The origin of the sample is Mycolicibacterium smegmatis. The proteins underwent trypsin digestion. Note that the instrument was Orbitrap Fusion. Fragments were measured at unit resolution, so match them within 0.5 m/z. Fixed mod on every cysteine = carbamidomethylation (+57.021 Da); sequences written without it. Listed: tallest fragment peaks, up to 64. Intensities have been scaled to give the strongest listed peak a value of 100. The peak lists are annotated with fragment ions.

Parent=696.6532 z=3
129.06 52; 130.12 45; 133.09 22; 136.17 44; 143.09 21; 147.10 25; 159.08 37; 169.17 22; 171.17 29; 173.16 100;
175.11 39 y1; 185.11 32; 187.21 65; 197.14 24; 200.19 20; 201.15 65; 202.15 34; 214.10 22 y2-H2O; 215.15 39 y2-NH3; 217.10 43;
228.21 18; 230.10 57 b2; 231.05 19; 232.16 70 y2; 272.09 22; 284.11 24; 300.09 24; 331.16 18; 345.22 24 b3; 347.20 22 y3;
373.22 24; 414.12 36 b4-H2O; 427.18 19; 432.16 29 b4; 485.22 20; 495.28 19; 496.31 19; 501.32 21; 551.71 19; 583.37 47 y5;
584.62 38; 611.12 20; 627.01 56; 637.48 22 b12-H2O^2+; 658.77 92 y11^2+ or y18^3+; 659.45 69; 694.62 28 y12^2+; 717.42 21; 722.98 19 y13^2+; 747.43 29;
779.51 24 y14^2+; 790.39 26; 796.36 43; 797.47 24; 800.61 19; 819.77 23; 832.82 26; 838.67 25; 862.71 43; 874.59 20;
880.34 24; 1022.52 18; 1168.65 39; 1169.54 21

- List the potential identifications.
  NDDSVLGAPFQM[Oxidation]VDHVDGR
Posterior probability: 99%

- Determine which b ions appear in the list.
  b2, b3 and b4.

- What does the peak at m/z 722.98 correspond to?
  Assignment for m/z 722.98: y13^2+, i.e. the last 13 residues (GAPFQMVDHVDGR), charge 2+.

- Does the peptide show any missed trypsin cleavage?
  The peptide contains none.